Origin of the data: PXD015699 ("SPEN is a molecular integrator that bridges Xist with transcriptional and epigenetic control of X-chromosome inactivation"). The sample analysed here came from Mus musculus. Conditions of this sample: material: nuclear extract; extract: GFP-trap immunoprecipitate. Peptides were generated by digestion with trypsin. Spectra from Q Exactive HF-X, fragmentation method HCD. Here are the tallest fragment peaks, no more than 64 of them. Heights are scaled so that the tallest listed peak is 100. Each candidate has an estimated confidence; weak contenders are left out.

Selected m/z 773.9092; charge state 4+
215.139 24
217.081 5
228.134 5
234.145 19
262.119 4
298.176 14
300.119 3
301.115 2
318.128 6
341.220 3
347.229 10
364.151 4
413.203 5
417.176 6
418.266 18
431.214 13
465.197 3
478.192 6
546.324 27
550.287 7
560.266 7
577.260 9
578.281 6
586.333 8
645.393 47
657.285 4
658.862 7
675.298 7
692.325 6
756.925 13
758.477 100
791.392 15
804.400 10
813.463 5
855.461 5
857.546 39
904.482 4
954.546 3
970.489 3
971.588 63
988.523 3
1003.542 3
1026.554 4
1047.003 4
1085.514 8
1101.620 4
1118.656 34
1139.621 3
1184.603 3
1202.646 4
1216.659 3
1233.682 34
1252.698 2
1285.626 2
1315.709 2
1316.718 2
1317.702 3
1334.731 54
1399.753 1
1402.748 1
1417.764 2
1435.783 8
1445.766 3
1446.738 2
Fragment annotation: 228.13: b2; 298.18: y5++; 341.22: b3; 855.46: y7; 904.48: b17++; 970.49: y8; 1026.55: b9; 1085.51: y9; 1139.62: b10; 1184.60: y10; 1252.70: b11; 1285.63: y11; 1334.73: b12-NH3
ID: NIILEEGKEILVGDVGQTVDDPYTTFVK
Confidence in the match: fairly high
Modified residues: none; Share of listed intensity explained: 15%; Cleavages seen: 11 of 27; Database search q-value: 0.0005; Protein match: Cofilin-1 (Cfl1, P18760); Position in protein: 46-73; Precursor neutral mass: 3091.608 Da; Residues whose order the peaks leave open: N1-I2, L4-E9, V12-Q17, P22-Y23, T24-K28